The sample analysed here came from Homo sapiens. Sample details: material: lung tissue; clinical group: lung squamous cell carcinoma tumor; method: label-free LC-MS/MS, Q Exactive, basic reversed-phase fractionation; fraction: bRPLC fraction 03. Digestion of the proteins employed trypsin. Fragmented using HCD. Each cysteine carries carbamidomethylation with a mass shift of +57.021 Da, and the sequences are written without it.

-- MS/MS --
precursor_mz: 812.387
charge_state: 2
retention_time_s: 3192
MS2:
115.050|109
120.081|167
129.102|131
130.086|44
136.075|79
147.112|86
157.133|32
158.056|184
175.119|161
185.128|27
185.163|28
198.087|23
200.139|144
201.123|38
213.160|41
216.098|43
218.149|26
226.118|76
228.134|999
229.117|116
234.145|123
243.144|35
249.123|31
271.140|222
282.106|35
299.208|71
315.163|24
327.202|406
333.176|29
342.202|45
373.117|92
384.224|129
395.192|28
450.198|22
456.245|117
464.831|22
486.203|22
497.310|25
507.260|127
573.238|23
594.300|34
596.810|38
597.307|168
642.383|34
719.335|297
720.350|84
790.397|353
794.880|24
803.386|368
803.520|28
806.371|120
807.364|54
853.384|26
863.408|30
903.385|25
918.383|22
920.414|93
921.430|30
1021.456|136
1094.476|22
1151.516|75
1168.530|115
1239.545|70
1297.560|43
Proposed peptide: (+43.01)-ALVEFTNSPDCLSK
ID confidence: very high
Modifications: carbamylation on the N-terminus; Calculated monoisotopic mass: 1622.7610 Da; Intensity explained: 65%; Backbone bonds with an ion: 11 of 13; Source protein: Exportin-7 (XPO7, Q9UIA9); Position in protein: 33-46; Protein's organism: Homo sapiens; Measured neutral mass: 1622.759 Da
Fragment matches:
115.05 → b1
120.08 → Imm-F
129.10 → y1-H2O
130.09 → y1-NH3
147.11 → y1
185.16 → internal-LV-CO
198.09 → internal-TN-H2O
200.14 → a2
201.12 → internal-LS
213.16 → internal-LV
216.10 → internal-TN
228.13 → b2
229.12 → internal-VE
234.15 → y2
249.12 → internal-FT
299.21 → a3
327.20 → b3
342.20 → internal-LVE
373.12 → internal-PDC
450.20 → internal-FTNS
456.25 → b4
486.20 → internal-PDCL
507.26 → y4
719.34 → y6
803.39 → prec-H2O^2
806.37 → y7
903.39 → y8-NH3
920.41 → y8
1021.46 → y9
1168.53 → y10
1297.56 → y11